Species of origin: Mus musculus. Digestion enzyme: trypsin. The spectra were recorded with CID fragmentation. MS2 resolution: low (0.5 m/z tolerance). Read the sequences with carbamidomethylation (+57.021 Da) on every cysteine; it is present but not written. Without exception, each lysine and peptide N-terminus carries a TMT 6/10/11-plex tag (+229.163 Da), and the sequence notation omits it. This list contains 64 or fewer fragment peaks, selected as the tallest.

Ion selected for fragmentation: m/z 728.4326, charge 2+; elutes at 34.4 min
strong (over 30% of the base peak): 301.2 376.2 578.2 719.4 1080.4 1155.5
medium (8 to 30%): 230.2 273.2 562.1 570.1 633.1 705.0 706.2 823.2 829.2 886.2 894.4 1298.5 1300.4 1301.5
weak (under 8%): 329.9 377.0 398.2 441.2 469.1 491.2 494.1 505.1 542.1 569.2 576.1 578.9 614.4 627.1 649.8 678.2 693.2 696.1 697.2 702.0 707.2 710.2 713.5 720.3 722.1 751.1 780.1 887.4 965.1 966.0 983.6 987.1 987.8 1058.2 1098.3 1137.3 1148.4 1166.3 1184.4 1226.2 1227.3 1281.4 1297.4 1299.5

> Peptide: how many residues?
11 amino acid residues.

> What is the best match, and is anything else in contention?
APATGPVAADK [99%]

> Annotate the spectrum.
273.2  a1
301.2  b1
376.2  y1
377.0  y1 M+1
398.2  b2
441.2  a3
469.1  b3
491.2  y2
494.1  y8^2
542.1  a4
562.1  y3
570.1  b4
578.2  y10^2
627.1  b5
633.1  y4
706.2  b6-H2O
707.2  b6-H2O M+1
719.4  p-H2O^2
823.2  b7
829.2  y6
886.2  y7
887.4  y7 M+1
894.4  b8
1080.4  b10
1155.5  y10

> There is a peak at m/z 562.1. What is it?
That peak, m/z 562.1, is y3: the last 3 residues (ADK), charge 1+.

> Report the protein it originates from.
Potassium/sodium hyperpolarization-activated cyclic nucleotide-gated channel 1 (Hcn1, O88704), residues 25 to 35.

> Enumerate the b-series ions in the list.
b1, b2, b3, b4, b5, b7, b8 and b10.